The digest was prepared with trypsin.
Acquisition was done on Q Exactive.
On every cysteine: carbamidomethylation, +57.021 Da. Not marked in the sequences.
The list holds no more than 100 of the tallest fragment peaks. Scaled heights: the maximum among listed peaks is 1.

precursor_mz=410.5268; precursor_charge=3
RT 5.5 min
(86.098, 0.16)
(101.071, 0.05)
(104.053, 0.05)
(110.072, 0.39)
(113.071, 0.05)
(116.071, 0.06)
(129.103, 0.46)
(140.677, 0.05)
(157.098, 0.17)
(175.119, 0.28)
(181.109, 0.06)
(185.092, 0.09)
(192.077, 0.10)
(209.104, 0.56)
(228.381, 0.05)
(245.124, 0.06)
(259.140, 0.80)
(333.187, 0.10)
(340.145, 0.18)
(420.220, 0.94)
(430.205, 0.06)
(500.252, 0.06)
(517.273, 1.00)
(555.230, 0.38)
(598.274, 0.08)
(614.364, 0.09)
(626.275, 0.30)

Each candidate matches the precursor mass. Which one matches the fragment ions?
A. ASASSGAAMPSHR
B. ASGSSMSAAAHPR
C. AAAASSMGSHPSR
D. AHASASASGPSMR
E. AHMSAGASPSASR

Chosen: E (AHMSAGASPSASR).

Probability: 0.99
Explained peaks: immonium M 104.053 | immonium H 110.072 | SP-CO internal 157.098 | y1 175.119 | a2 181.109 | SP internal 185.092 | b2 209.104 | y2-NH3 245.124 | y5++ 259.140 | y3 333.187 | b3 340.145 | y4 420.220 | y5-NH3 500.252 | y5 517.273 | b6 555.230 | a7 598.274 | b7 626.275